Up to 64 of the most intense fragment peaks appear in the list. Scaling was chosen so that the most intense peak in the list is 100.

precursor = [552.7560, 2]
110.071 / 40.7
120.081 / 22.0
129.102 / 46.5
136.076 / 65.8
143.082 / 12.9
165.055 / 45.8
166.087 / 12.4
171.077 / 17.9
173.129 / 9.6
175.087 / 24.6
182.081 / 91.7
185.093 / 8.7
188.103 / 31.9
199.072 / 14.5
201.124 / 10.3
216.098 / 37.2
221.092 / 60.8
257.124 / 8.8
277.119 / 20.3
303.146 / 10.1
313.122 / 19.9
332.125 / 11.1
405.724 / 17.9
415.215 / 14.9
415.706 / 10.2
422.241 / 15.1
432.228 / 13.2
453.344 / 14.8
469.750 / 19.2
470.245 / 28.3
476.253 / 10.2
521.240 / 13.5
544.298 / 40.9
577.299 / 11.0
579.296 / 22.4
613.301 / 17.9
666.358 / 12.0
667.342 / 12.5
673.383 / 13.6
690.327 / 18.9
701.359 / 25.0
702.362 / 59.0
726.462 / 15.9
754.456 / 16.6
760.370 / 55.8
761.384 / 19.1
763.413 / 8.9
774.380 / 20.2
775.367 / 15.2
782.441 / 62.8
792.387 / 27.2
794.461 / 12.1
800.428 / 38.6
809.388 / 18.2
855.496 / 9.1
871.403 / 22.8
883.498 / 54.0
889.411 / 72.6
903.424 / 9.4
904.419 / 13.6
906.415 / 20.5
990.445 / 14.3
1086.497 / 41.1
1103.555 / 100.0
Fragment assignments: 182.081 y(1); 313.122 y(2); 613.301 y(5); 760.370 y(6); 889.411 y(7); 216.098 b(2); 792.387 b(7); 871.403 y(7)-H2O; 199.072 b(2)-NH3; 774.380 b(7)-H2O; 775.367 b(7)-NH3; 188.103 a(2); 432.228 KATM internal; 476.253 EFKA internal; 120.081 F immonium; 136.076 Y immonium
Possible sequences:
  NTEFKATMY	secure
Modifications: none
Formula: C49H73N11O16S
Calculated monoisotopic mass: 1103.4957 Da
Error: +1.5 ppm
Explained intensity: 32%
From protein: Interferon-induced protein with tetratricopeptide repeats 3 (IFIT3, O14879)
Observed mass: 1103.497 Da
Order taken from the database: N1-T2, K5-T7

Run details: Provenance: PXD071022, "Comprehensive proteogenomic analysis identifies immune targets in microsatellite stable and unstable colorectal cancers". The sample derives from Homo sapiens. Was there a digestion step? No, the peptides were measured without protease treatment. The spectra were recorded on Orbitrap Ascend.